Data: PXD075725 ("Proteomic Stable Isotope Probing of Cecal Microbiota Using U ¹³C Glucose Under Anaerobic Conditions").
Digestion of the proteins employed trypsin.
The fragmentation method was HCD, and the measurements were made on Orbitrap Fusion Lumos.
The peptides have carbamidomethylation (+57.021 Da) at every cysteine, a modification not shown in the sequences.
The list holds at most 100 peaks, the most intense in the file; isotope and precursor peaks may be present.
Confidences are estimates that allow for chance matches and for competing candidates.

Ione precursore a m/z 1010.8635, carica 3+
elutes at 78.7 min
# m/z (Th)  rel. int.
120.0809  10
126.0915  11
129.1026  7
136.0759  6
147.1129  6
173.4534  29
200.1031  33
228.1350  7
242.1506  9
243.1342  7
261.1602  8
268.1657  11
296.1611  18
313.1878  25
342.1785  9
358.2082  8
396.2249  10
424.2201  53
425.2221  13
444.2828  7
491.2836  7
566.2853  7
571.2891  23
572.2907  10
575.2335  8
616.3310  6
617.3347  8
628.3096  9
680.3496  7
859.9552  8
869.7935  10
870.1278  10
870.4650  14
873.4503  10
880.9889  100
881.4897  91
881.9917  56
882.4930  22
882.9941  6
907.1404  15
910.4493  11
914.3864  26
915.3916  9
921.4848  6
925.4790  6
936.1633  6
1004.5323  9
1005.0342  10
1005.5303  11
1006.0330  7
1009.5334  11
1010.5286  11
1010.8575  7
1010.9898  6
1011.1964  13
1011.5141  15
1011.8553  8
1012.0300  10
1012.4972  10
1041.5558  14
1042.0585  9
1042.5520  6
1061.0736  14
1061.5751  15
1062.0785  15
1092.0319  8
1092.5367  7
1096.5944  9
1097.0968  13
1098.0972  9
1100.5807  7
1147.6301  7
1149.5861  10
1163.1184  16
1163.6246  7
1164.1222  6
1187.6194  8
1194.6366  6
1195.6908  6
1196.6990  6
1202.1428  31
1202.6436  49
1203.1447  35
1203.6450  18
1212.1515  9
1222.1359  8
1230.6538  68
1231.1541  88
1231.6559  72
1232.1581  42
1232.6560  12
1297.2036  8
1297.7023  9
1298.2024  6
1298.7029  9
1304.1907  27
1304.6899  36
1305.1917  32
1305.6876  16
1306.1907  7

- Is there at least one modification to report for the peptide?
  Yes. To be listed: cyclisation to pyroglutamate on the N-terminus.

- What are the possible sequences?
  [Gln->pyro-Glu]-QLAQFGPNALTDQIIDKYAQEVLKESK (very high)

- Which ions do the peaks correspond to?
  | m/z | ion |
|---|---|
| 1231.1541 | y22++ isotope |
| 1231.6559 | y22++ 2nd isotope |
| 1230.6538 | y22++ |
| 424.2201 | b4+ |
| 1202.6436 | y21++ isotope |
| 1232.1581 | y22++ 3rd isotope |
| 1304.6899 | y23++ isotope |
| 1203.1447 | y21++ 2nd isotope |
| 1305.1917 | y23++ 2nd isotope |
| 1202.1428 | y21++ |
| 1304.1907 | y23++ |
| 313.1878 | internal-LAQ |
| 571.2891 | b5+ |
| 296.1611 | b3+ |
| 1203.6450 | y21++ 3rd isotope |
| 1305.6876 | y23++ 3rd isotope |
| 1061.5751 | y18++ isotope |
| 1062.0785 | y18++ 2nd isotope |
| 1061.0736 | y18++ |
| 1097.0968 | y19++ isotope |
| 425.2221 | b4+ isotope |
| 1005.5303 | y17++ 2nd isotope |
| 910.4493 | b9+ |
| 268.1657 | a3+ |
| 1005.0342 | y17++ isotope |
| 396.2249 | a4+ |
| 572.2907 | b5+ isotope |
| 120.0809 | immonium F |
| 1096.5944 | y19++ |
| 628.3096 | b6+ |
| 1004.5323 | y17++ |
| 1222.1359 | y22-NH3++ |
| 1006.0330 | y17++ 3rd isotope |
| 129.1026 | y1-H2O+ |
| 491.2836 | y4+ |
| 136.0759 | immonium Y |
| 936.1633 | y25+++ |
| 147.1129 | y1+ |